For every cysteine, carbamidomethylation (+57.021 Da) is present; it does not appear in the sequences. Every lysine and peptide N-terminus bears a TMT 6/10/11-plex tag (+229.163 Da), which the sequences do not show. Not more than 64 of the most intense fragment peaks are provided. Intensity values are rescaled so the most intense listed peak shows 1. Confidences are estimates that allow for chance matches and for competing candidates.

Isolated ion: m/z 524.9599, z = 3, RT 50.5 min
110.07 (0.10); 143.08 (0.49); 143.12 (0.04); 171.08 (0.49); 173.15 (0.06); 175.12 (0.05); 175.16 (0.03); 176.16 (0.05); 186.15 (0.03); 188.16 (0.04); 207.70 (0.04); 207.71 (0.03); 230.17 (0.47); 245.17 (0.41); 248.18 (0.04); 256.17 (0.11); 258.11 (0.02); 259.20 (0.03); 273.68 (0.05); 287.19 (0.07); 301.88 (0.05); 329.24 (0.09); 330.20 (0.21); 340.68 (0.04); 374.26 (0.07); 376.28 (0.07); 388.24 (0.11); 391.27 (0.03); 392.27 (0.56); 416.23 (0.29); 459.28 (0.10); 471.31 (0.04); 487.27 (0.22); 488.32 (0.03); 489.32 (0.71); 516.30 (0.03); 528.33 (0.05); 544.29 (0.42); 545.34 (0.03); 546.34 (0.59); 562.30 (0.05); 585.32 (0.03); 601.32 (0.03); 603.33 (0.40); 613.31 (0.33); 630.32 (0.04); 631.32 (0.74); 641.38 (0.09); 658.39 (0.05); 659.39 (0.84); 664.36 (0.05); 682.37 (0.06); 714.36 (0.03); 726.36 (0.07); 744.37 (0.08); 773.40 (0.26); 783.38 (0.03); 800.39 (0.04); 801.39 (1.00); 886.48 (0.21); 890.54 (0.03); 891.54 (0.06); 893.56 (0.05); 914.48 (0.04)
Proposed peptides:
#1 GEAGSP(+15.99)GIP(+15.99)GP(+15.99)K [90%]
Modifications: oxidation on P6, oxidation on P9 and oxidation on P11 | Matched intensity: 82% | Bonds covered: 11 of 11 | Protein: Collagen alpha-1(III) chain (Col3a1, P08121) | Location: 449-460
Annotated peaks:
y1 376.28
y2 489.32
y2(2+) 245.17
y3 546.34
y3(2+) 273.68
y4 659.39
y4(2+) 330.20
b1 287.19
b2 416.23
b3 487.27
b4 544.29
b5 631.32
b6 744.37
b7 801.39
b8 914.48
y2-H2O 471.31
y3-H2O 528.33
y4-H2O 641.38
b5-H2O 613.31
b6-H2O 726.36
b7-H2O 783.38
a1 259.20
a2 388.24
a3 459.28
a4 516.30
a5 603.33
a7 773.40
a8 886.48
int. P(+15.99)G-CO 143.08
int. P(+15.99)G 171.08
int. EAG 258.11
intact tag 230.17

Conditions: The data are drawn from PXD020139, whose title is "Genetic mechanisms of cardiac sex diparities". The biological material was derived from Mus musculus. Conditions of this sample: material: heart; mixed conditions: sexes and strains or genotypes in one TMT set; fraction: 3. The peptides result from digestion with trypsin. Measured on Q Exactive HF (HCD).